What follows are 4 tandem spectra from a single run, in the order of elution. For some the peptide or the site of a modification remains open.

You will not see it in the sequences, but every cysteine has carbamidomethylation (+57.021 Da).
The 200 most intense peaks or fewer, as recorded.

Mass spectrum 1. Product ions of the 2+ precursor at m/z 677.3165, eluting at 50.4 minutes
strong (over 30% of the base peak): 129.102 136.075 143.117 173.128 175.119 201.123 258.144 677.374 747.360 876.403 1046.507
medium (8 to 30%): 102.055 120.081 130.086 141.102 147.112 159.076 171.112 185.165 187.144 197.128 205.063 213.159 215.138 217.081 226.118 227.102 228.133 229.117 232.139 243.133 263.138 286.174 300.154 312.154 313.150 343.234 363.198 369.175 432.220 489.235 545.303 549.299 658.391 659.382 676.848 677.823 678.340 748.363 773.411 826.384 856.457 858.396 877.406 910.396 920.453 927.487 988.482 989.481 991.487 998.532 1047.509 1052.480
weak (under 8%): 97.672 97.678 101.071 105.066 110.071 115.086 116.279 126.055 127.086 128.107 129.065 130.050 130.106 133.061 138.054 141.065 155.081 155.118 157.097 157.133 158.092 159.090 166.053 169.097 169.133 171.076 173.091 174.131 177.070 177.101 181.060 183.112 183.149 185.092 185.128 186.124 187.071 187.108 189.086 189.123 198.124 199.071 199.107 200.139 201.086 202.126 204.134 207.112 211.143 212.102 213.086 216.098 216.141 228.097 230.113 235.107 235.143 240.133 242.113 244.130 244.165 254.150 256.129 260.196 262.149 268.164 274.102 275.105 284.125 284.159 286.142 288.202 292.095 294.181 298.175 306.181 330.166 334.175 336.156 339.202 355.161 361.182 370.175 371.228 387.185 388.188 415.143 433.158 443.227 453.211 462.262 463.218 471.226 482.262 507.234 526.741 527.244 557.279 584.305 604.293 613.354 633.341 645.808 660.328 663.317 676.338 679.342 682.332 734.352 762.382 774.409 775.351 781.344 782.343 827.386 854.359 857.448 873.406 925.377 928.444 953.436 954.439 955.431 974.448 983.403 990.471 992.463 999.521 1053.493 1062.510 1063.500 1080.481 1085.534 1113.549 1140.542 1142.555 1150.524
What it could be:
#1 M(ox)GSAAM(ox)DLIAEGR (probable, 90%)
Ion assignments:
ion	m/z
imm(E)	102.06
b2-CH4SO	141.07
y1-NH3	158.09
y1	175.12
a2	177.07
b2	205.06
b3-CH4SO	228.10
y2	232.14
b3	292.10
y3	361.18
y4	432.22
y5	545.30
y6	658.39
y7	773.41
y7 isotope	774.41
b9-CH4SO	858.40
y8	920.45
y9-CH4SO	927.49
y9-NH3	974.45
y9	991.49
y10	1062.51

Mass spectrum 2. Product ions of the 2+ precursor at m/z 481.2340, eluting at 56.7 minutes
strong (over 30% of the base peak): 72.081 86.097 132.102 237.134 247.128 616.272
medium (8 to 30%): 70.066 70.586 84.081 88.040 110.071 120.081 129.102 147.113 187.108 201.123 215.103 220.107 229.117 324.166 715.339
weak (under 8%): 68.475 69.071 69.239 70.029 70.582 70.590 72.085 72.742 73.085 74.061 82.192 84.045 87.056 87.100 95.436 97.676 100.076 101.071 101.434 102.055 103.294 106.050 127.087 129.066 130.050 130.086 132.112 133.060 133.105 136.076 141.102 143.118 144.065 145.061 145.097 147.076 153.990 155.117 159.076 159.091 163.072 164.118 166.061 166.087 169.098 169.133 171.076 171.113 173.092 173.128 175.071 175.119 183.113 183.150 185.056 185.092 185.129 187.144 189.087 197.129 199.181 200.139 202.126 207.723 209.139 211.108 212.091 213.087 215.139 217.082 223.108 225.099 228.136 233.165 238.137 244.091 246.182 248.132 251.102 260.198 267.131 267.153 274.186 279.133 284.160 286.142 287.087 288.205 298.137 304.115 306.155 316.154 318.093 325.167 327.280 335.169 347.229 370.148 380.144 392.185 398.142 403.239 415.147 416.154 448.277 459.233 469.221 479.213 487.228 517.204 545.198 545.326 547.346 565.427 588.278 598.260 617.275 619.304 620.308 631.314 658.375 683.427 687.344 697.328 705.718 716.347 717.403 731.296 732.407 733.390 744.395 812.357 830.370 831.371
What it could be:
#1 VHSYEVDL (probable, 90%)
Ion assignments:
ion	m/z
imm(V)	72.08
imm(V) isotope	73.09
imm(E-H2O)	84.05
imm(L/I)	86.10
imm(L/I) isotope	87.10
imm(D)	88.04
imm(E)	102.06
imm(H)	110.07
y1	132.10
y1 isotope	133.11
imm(Y)	136.08
VD-CO internal	187.11
a2	209.14
VD internal	215.10
SY-CO internal	223.11
HS internal	225.10
y2-H2O	229.12
b2	237.13
b2 isotope	238.14
y2	247.13
y2 isotope	248.13
SY internal	251.10
b3-H2O	306.16
b3	324.17
b3 isotope	325.17
SYE internal	380.14
a4	459.23
b4-H2O	469.22
SYEV internal	479.21
b4	487.23
HSYE internal	517.20
a5	588.28
b5-H2O	598.26
b5	616.27
b5 isotope	617.28
a6	687.34
b6-H2O	697.33
b6	715.34
b6 isotope	716.35
b7-H2O	812.36
b7	830.37
b7 isotope	831.37

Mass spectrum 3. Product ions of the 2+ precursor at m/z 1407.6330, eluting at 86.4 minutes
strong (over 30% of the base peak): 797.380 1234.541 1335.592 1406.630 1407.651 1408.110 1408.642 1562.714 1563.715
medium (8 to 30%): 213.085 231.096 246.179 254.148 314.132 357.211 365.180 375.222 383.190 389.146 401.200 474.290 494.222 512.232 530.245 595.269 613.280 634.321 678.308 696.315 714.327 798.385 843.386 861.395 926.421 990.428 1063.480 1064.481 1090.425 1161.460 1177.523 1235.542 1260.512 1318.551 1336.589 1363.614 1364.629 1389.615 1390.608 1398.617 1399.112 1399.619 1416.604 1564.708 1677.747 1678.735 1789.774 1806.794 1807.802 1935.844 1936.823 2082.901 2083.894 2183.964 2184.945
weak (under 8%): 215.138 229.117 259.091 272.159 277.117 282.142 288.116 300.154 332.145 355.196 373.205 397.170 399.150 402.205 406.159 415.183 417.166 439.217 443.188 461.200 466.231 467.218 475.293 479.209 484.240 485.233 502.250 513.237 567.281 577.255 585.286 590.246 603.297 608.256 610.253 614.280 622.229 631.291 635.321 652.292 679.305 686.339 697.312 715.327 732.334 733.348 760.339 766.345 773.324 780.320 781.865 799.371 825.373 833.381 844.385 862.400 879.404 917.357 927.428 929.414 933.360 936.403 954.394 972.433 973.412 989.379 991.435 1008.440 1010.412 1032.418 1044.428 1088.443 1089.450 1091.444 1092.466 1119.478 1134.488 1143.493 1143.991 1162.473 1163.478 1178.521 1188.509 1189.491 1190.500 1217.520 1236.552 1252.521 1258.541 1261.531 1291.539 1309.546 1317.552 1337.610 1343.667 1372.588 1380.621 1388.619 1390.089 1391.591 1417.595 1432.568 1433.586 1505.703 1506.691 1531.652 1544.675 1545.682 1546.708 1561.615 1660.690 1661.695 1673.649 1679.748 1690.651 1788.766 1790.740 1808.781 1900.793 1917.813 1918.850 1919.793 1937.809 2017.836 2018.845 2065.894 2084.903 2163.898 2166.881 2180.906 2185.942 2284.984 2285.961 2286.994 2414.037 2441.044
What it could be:
#1 EGLTETTFEEDGVATGNHEYCVEVK (probable, 90%)
Ion assignments:
ion	m/z
TE-H2O internal	213.09
LT internal	215.14
VE internal	229.12
TE internal	231.10
y2	246.18
EE internal	259.09
a3	272.16
FE internal	277.12
b3-H2O	282.14
b3	300.15
TET-H2O internal	314.13
TET internal	332.15
y3-H2O	357.21
a4	373.21
y3	375.22
b4-H2O	383.19
CVE internal	389.15
b4	401.20
b4 isotope	402.21
FEE internal	406.16
y4	474.29
y4 isotope	475.29
ETTF internal	479.21
a5	502.25
b5-H2O	512.23
b5-H2O isotope	513.24
b5	530.25
a6	603.30
b6-H2O	613.28
b6-H2O isotope	614.28
b6	631.29
y5	634.32
y5 isotope	635.32
b7-H2O	714.33
b7-H2O isotope	715.33
b7	732.33
y14++	781.87
y6	797.38
y6 isotope	798.39
b8-H2O	861.40
b8-H2O isotope	862.40
b8	879.40
y7	926.42
y7 isotope	927.43
b18-NH3++	936.40
b9-H2O	990.43
b9-H2O isotope	991.44
b9	1008.44
y8	1063.48
y8 isotope	1064.48
y19++	1092.47
b10-H2O	1119.48
y20-NH3++	1134.49
y9	1177.52
y9 isotope	1178.52
y10-NH3	1217.52
y10	1234.54
y10 isotope	1235.54
y10 2nd isotope	1236.55
b11	1252.52
b12-H2O	1291.54
b12	1309.55
y11-NH3	1318.55
y11	1335.59
y11 isotope	1336.59
y12-H2O	1388.62
y12-NH3	1389.62
y12-NH3 isotope	1390.61
precursor-H2O++	1398.62
precursor-H2O++ isotope	1399.11
precursor-H2O++ 2nd isotope	1399.62
y13	1505.70
y14-NH3	1545.68
y14	1562.71
y14 isotope	1563.72
y14 2nd isotope	1564.71
y15	1677.75
y16-H2O	1788.77
y16-NH3	1789.77
y16	1806.79
y16 isotope	1807.80
y17-H2O	1917.81
y17	1935.84
b19	2017.84
b19 isotope	2018.85
y18-NH3	2065.89
y18	2082.90
y18 isotope	2083.89
y18 2nd isotope	2084.90
b20-NH3	2163.90
b20	2180.91
y19	2183.96
y20	2284.98
y21	2414.04

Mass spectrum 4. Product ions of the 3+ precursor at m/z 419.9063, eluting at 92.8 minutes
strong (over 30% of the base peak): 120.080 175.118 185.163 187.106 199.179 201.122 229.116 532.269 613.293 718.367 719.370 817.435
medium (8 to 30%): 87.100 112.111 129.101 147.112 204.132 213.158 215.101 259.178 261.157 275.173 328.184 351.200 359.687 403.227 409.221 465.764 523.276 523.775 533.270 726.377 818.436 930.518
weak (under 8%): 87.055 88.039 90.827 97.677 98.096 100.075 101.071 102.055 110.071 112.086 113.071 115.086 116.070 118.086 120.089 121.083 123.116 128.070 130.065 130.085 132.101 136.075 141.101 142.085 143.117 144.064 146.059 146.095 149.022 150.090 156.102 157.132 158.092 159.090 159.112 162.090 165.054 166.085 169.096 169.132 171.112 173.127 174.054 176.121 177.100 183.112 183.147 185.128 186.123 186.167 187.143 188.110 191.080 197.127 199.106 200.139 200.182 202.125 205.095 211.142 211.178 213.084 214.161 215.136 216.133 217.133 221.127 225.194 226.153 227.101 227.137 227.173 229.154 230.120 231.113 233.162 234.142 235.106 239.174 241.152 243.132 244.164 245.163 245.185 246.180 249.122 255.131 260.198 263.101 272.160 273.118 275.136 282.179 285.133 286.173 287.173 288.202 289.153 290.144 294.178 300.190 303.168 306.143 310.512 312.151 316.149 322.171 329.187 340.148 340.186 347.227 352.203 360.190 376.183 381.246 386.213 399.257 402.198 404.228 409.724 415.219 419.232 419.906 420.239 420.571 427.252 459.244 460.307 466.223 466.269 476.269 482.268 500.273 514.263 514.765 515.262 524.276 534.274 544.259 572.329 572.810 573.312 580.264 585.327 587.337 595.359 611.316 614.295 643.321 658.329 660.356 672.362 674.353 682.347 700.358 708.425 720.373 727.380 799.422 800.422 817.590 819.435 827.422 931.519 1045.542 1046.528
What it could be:
#1 LVDLLTAEVER (possible, 45%)
#2 LVDLLTEAVER (unlikely, 30%)
The peaks leave doubt about the order of one residue pair.
Ion assignments for the leading candidate:
ion	m/z
imm(D)	88.04
imm(E)	102.06
imm(R-NH3)	112.09
y1-NH3	158.09
y1	175.12
y1 isotope	176.12
a2	185.16
a2 isotope	186.17
b2	213.16
b2 isotope	214.16
LTA internal	286.17
a3	300.19
b3	328.18
b3 isotope	329.19
LLTA internal	399.26
y3	403.23
y3 isotope	404.23
y7++	409.22
y7++ isotope	409.72
LTAE internal	415.22
precursor+++	419.91
y8++	465.76
y8++ isotope	466.27
y4-H2O	514.26
y4-H2O isotope	515.26
y9++	523.28
y9++ isotope	523.78
y9++ 2nd isotope	524.28
y4	532.27
y4 isotope	533.27
y4 2nd isotope	534.27
y10++	572.81
y10++ isotope	573.31
b7-H2O	708.43
y7-H2O	799.42
y7	817.44
y7 isotope	818.44
y7 2nd isotope	819.44
y8	930.52
y8 isotope	931.52
y9	1045.54

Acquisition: Enzymatic digestion was performed using trypsin. Measured on Q Exactive Plus (HCD).